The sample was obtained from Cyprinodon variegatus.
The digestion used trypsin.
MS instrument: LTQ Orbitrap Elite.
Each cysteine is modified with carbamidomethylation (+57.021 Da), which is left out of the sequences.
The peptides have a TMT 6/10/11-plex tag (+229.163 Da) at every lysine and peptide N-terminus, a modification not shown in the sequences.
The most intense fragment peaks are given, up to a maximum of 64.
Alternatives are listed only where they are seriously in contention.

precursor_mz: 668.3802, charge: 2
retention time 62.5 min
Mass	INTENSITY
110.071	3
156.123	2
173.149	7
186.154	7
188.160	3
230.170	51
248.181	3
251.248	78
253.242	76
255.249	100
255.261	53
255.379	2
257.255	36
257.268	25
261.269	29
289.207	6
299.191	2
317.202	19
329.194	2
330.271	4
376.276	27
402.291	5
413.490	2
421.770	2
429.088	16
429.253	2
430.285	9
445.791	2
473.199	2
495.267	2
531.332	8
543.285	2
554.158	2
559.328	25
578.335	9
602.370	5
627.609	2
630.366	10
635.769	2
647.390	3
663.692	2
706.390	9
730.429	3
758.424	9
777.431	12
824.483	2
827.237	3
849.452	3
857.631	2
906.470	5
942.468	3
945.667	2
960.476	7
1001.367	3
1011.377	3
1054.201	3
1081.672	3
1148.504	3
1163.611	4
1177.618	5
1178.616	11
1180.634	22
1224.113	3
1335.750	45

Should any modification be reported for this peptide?
No reportable modification.

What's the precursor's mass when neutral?
With 1.00728 as the proton mass, (m/z − 1.00728) × 2 = 1334.746 Da.

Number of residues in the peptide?
8 residues in total.

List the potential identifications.
- SLEAQSDK [99%]

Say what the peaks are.
230.170 (intact tag), 289.207 (a1), 317.202 (b1), 376.276 (y1), 402.291 (a2), 430.285 (b2), 531.332 (a3), 559.328 (b3), 578.335 (y3), 602.370 (a4), 630.366 (b4), 706.390 (y4), 730.429 (a5), 758.424 (b5), 777.431 (y5), 906.470 (y6), 942.468 (b7-H2O), 960.476 (b7), 1335.750 (p)

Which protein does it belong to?
Tropomyosin 4b (A0A3Q2E4S8), residues 206 to 213; number of other genes with the same peptide: 2.

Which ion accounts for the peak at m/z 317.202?
Identity of m/z 317.202: b1 - the first residue (S), charge 1+.